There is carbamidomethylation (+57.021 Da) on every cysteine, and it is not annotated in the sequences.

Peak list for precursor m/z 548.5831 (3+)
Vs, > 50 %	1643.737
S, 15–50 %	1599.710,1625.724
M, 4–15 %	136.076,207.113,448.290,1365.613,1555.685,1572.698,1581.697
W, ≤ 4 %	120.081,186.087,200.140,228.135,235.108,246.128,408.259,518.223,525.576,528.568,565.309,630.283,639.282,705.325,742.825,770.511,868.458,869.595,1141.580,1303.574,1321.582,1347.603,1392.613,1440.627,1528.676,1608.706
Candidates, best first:
  AYNETFTLTFVSGR with a calcium ion in place of two protons (+37.947 Da) (unlocalised) | 0.40
Neutral mass: 1642.727 Da
Matched peaks: 120.081 is imm(F), 136.076 is imm(Y), 207.113 is a2, 235.108 is b2, 565.309 is y5, 705.325 is y12^2, 1392.613 is y12-17, 1555.685 is y13-17, 1572.698 is y13, 1643.737 is precursor

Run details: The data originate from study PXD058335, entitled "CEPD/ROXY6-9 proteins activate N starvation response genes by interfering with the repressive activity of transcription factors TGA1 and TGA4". organism=Arabidopsis thaliana. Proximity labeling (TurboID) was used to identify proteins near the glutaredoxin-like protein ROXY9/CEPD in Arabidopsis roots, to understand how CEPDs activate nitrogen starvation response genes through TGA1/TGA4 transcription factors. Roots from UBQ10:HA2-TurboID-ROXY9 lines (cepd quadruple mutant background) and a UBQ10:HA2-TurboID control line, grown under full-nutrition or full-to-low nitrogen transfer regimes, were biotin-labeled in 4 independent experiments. Recorded for this sample: strain: Col-0; material: root; treatment: biotin 150 µM, 1 h; extract: streptavidin pull-down of biotinylated proteins. The proteins had been digested by trypsin. The data come from Q Exactive HF. These are deconvoluted peaks, so an ion of higher charge, the precursor included, can appear at its 1+ m/z.